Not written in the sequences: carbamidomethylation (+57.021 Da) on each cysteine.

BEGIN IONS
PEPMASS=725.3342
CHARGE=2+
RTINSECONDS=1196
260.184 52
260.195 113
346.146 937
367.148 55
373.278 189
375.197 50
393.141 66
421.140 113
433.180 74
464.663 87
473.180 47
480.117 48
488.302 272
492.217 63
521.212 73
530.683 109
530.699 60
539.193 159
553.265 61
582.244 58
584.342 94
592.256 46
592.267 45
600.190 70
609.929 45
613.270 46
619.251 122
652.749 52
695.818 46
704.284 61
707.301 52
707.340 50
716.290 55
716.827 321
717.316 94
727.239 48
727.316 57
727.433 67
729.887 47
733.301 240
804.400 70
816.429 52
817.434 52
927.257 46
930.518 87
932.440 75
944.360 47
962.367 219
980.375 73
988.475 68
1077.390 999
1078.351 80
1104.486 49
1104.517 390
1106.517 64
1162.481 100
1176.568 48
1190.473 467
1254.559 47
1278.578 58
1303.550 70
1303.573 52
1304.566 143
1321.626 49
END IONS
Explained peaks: 260.195 [y2+], 373.278 [y3+], 488.302 [y4+], 1104.517 [y9+], 346.146 [b3+], 433.180 [b4+], 619.251 [b5+], 733.301 [b6+], 367.148 [b6++], 962.367 [b8+], 1077.390 [b9+], 539.193 [b9++], 1190.473 [b10+], 1303.573 [b11+], 944.360 [b8-H2O+], 473.180 [b8-NH3++], 530.683 [b9-NH3++], 1162.481 [a10+], 716.827 [precursor-NH3++]
Matches:
1) HPE(-18.01)SWNNDDILK | leaning
2) HPES(-18.01)WNNDDILK | doubtful

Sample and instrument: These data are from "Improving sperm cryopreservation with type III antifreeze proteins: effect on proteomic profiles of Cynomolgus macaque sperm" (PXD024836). Sample details: organism: Macaca fascicularis; material: sperm. Protease: trypsin. The mass spectrometer was timsTOF Pro.